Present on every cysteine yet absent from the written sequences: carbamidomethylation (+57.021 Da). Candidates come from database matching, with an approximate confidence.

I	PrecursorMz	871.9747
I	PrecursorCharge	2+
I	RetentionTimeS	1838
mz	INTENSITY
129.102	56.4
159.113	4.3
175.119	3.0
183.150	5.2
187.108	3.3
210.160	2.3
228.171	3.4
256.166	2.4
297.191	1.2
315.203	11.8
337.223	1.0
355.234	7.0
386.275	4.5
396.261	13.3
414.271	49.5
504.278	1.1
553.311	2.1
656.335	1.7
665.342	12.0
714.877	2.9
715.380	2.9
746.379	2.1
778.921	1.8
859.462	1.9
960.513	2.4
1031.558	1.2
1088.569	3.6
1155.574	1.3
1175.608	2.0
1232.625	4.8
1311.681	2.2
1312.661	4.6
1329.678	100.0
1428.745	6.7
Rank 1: SVKVPGSGATINQSLER
Match confidence: 99%
Modifications: none
Monoisotopic mass: 1741.9323 Da
Mass error: +1.5 ppm
Matched intensity: 75%
Bonds covered: 12 of 16
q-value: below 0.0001
Observed mass: 1741.935 Da
Assignments: 1329.678 -> y13, 414.271 -> b4, 396.261 -> b4-H2O, 665.342 -> y13(2+), 315.203 -> b3, 1428.745 -> y14, 1232.625 -> y12, 1312.661 -> y13-NH3, 386.275 -> a4, 159.113 -> a2, 1088.569 -> y10, 228.171 -> internal VK, 187.108 -> b2, 175.119 -> y1, 715.380 -> y14(2+)+i, 714.877 -> y14(2+), 960.513 -> y8, 746.379 -> y6, 1175.608 -> y11, 859.462 -> y7, 778.921 -> y15(2+), 656.335 -> y13-H2O(2+), 1031.558 -> y9, 297.191 -> b3-H2O, 504.278 -> y4

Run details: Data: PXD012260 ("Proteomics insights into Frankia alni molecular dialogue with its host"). The biological material was derived from Frankia alni ACN14a. The sample: strain: ACN14a. The protease here was trypsin. The instrument used was Q Exactive.